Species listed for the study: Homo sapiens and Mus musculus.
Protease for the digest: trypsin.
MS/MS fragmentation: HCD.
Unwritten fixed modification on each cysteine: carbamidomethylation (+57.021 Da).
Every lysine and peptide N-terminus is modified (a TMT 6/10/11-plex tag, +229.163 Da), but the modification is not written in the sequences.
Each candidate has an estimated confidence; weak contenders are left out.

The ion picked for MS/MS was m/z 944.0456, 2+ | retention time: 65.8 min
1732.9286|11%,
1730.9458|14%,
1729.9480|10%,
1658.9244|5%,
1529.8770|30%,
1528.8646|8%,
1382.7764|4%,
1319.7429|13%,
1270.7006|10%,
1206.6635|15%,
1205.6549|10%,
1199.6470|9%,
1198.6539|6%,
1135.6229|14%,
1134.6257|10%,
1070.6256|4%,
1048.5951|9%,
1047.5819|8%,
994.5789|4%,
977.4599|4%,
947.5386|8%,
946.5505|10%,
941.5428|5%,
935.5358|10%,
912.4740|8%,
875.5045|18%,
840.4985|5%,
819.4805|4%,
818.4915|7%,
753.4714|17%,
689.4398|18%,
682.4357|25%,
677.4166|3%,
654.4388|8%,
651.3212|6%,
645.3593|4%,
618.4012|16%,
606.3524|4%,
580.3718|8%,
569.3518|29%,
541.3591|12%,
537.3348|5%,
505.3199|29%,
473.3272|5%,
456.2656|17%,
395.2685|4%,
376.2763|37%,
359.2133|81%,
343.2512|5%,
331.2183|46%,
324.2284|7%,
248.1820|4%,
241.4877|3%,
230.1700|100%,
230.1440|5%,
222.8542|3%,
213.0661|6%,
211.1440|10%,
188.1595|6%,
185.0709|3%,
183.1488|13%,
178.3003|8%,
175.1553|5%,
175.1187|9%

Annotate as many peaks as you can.
376.2763 (y1) | 505.3199 (y2) | 618.4012 (y3) | 689.4398 (y4) | 818.4915 (y5) | 875.5045 (y6) | 946.5505 (y7) | 1047.5819 (y8) | 1134.6257 (y9) | 1205.6549 (y10) | 1528.8646 (y13) | 359.2133 (b1) | 456.2656 (b2) | 569.3518 (b3) | 682.4357 (b4) | 753.4714 (b5) | 840.4985 (b6) | 941.5428 (b7) | 1198.6539 (b10) | 1382.7764 (b12) | 994.5789 (b8-H2O) | 331.2183 (a1) | 541.3591 (a3) | 654.4388 (a4) | 935.5358 (precursor-NH3(2+)) | 183.1488 (PI-CO internal) | 211.1440 (PI internal) | 324.2284 (PIL internal) | 395.2685 (PILA internal) | 230.1700 (cleaved tag) | 1135.6229 (y9 13C) | 1199.6470 (b10 13C)

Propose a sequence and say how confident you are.
- EPILASTAGEAIEK	high

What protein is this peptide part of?
Transcription factor IIIB 90 kDa subunit (Brf1, Q8CFK2, Mus musculus), residues 513 to 526.

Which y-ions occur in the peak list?
y1, y2, y3, y4, y5, y6, y7, y8, y9, y10 and y13.

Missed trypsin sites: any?
No.